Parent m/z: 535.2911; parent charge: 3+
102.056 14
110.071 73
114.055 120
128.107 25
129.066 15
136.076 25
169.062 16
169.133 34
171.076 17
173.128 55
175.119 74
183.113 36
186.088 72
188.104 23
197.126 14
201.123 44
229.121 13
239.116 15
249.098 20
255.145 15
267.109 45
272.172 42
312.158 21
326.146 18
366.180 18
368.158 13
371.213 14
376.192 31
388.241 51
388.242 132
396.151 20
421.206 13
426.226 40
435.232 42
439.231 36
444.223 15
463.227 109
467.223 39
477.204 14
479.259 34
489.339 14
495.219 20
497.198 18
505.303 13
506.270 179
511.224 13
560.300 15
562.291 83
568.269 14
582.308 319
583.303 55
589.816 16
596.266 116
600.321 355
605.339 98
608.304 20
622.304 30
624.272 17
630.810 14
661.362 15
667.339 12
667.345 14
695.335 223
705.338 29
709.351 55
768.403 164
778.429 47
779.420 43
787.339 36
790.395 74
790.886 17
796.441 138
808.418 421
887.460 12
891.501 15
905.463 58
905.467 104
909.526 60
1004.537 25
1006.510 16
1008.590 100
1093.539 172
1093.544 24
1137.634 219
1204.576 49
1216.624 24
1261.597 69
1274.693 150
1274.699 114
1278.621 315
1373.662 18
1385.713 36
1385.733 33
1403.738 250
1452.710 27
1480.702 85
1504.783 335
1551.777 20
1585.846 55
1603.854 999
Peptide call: NEIRSVPFVDSKGR
Match confidence: 0.90
Theoretical neutral mass: 1602.8478 Da
Precursor mass error: +2.3 ppm
Backbone bonds with an ion: 6 of 13
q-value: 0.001
Order not fixed by the main ion series: N1-S5, D10-G13
Annotation: 175.119 -> y1, 562.291 -> y5, 661.362 -> y6, 808.418 -> y7, 905.467 -> y8, 1004.537 -> y9, 600.321 -> b5, 796.441 -> b7, 887.460 -> y8-18, 582.308 -> b5-18, 778.429 -> b7-18, 779.420 -> b7-17, 1603.854 -> precursor

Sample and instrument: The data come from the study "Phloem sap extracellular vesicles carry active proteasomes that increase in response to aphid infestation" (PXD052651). Sample from Cucumis melo var. momordica. Sample details: material: phloem sap extracellular vesicles. Proteins were subjected to digestion with trypsin. Instrument: TripleTOF 5600.